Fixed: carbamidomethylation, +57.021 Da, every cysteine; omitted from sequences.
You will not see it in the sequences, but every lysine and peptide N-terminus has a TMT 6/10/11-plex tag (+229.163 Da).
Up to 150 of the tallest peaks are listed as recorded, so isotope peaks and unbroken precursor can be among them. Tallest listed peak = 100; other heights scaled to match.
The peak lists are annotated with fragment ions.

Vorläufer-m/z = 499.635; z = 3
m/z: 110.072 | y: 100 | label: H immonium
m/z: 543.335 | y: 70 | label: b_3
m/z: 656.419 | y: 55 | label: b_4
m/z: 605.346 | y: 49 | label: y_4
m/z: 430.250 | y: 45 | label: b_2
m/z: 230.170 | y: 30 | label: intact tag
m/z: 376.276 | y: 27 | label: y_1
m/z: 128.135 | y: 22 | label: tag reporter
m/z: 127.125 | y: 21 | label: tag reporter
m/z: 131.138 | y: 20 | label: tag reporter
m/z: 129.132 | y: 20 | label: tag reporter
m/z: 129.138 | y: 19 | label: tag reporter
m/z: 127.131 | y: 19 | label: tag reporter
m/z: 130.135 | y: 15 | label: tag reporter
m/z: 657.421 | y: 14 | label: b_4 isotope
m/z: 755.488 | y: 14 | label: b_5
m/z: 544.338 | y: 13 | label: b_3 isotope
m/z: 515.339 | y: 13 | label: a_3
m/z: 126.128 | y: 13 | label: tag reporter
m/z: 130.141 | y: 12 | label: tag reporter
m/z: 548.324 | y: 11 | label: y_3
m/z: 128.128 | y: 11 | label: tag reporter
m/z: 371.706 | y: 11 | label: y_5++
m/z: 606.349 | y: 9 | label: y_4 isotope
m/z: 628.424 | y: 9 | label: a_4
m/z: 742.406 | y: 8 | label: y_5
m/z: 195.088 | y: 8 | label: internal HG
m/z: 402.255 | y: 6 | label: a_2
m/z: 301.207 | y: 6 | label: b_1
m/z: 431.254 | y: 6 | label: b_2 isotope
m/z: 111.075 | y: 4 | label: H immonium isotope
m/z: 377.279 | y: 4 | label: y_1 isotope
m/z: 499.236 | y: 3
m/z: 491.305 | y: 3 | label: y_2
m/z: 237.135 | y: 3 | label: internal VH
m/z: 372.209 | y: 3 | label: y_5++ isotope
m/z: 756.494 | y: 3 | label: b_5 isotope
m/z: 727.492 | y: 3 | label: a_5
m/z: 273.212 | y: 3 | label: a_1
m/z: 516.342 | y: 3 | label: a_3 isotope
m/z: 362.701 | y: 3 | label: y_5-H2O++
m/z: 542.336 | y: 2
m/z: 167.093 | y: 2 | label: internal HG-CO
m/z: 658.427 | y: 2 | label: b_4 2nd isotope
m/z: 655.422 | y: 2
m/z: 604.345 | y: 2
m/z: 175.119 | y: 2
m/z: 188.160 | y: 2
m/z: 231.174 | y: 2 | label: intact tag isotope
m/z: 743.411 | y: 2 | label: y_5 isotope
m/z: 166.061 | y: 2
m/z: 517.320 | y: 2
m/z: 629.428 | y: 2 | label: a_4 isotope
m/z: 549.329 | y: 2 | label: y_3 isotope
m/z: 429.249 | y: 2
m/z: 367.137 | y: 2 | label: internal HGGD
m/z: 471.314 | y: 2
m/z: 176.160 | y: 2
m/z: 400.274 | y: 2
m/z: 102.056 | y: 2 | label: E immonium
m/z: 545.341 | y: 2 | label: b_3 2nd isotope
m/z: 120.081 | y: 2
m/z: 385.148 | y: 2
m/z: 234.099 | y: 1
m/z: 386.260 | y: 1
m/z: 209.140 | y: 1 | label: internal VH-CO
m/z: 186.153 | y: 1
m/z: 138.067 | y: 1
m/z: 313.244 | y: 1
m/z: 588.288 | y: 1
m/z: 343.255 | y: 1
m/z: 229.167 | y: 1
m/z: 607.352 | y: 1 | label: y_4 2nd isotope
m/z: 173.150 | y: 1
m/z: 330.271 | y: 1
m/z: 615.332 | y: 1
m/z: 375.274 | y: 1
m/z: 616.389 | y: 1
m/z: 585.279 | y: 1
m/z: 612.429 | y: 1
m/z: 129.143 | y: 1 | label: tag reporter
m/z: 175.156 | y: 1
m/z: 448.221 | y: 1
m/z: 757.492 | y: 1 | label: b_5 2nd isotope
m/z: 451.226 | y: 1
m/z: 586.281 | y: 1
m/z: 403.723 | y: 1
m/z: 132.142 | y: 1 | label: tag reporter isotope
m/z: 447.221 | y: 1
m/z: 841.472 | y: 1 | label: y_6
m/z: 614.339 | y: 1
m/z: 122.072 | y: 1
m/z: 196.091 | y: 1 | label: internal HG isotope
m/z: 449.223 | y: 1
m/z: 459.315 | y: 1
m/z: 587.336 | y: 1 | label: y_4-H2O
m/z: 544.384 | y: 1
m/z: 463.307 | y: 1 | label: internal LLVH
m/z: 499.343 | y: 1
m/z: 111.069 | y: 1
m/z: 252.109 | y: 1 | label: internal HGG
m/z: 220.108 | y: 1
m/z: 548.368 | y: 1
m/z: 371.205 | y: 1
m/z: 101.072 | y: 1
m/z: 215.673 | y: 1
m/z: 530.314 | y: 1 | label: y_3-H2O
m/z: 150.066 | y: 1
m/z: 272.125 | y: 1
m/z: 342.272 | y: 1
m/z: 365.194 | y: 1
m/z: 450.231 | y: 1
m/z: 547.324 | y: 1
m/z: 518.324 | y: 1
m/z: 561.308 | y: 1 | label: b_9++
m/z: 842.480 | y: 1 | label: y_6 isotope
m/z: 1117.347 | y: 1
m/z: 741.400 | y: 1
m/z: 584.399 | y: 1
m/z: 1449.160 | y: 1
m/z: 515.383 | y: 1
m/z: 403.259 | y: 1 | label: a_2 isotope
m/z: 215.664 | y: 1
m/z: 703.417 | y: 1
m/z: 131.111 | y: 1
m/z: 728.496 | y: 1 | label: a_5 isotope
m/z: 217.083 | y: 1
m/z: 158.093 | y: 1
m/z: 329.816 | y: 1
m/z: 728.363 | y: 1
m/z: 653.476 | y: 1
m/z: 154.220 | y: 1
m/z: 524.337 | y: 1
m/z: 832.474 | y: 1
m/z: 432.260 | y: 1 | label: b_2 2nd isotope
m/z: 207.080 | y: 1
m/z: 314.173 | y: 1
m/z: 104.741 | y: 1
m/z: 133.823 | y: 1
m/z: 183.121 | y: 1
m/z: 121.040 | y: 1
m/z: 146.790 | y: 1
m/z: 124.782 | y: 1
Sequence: AELLVHGGDK
Confidence: 99%
Modifications: only the fixed ones; Elemental formula: C61[13C]8H115N15[15N]2O19; Theoretical neutral mass: 1495.8764 Da; Matched intensity: 92%; Backbone bonds with an ion: 9 of 9; Protein match: Obscurin (Obscn, A2AAJ9); Location: 7391-7400; Protein's organism: Mus musculus; Neutral mass: 1495.883 Da; Order taken from the database: none

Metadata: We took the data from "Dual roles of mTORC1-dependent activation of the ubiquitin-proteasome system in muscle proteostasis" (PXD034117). Organism of origin: Mus musculus. Experimental condition: material: skeletal muscle. Enzymatic digestion was performed using trypsin. Measured on Q Exactive HF.